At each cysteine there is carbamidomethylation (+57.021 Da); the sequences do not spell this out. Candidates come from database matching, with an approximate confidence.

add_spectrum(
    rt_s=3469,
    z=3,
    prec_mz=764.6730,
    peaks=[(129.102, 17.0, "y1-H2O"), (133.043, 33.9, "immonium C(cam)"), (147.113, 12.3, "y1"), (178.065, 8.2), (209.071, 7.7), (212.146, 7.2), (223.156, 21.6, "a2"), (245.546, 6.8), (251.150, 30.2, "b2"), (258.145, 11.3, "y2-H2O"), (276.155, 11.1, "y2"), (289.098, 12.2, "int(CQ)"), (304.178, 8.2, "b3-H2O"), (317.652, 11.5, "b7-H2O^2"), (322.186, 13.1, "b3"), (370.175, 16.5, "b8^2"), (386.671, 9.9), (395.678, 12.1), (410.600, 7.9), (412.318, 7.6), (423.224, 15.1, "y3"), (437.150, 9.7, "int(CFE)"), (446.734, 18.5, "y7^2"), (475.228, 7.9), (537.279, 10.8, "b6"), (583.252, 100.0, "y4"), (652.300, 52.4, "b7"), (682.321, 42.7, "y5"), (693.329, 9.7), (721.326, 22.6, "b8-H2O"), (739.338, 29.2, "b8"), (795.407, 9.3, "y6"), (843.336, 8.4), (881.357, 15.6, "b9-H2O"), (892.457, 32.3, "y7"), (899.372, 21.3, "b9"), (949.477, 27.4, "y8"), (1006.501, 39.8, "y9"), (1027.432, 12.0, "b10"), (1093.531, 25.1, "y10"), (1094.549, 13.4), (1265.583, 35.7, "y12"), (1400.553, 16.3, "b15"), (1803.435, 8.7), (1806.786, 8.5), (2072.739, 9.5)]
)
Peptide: HLAGGTDSCQGDSGGPLVCFEK 0.99
Explained intensity: 85%
Backbone bonds with an ion: 17 of 21
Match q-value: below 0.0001
Taxon: Homo sapiens
Residues whose order the peaks leave open: H1-L2, G4-T6, G11-D12

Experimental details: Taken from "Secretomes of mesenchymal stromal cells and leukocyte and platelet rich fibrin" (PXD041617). The sample was obtained from Homo sapiens. Recorded for this sample: material: L-PRF conditioned medium; extract: conditioned medium, 3 kDa ultrafiltration. Digestion protease: trypsin. The mass spectrometer used was LTQ Orbitrap Elite, with HCD as the fragmentation method.